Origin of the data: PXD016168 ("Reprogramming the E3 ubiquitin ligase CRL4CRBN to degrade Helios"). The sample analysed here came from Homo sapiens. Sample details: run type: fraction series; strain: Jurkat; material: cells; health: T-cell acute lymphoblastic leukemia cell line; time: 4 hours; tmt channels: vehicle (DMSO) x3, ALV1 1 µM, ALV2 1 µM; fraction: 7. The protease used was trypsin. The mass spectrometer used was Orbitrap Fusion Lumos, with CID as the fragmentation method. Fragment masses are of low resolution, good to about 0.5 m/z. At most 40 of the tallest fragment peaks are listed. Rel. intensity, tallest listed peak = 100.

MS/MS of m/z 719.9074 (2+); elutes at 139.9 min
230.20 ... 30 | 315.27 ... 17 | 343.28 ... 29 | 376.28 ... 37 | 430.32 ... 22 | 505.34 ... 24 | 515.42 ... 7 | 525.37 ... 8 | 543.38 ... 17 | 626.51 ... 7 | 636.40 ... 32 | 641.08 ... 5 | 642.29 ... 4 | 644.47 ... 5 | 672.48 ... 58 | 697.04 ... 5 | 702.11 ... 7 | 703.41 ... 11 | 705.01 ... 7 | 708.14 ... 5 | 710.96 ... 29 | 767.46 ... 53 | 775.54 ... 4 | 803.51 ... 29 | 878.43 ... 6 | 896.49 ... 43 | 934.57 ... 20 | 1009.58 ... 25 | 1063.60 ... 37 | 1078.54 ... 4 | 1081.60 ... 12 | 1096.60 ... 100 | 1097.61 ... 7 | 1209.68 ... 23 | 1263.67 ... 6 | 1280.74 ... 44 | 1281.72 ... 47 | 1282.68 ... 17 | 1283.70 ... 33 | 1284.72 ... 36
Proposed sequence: (tmt)-ISLEMMEK(tmt), 0.99
Modified residues: a TMT 6/10/11-plex tag on the N-terminus and a TMT 6/10/11-plex tag on K8 | Formula: C57[13C]8H113N11[15N]2O18S2 | Error: +1.8 ppm | Intensity explained: 67% | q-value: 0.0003 | Species: Homo sapiens | Neutral mass: 1437.800 Da
Assignments: y1 (376.28), y2 (505.34), y3 (636.40), y4 (767.46), y5 (896.49), y6 (1009.58), y7 (1096.60), b1 (343.28), b2 (430.32), b3 (543.38), b4 (672.48), b5 (803.51), b6 (934.57), b7 (1063.60), y5-H2O (878.43), y7-H2O (1078.54), b3-H2O (525.37), a1 (315.27), a3 (515.42), a4 (644.47), a5 (775.54), precursor-H2O++ (710.96), y7 isotope (1097.61)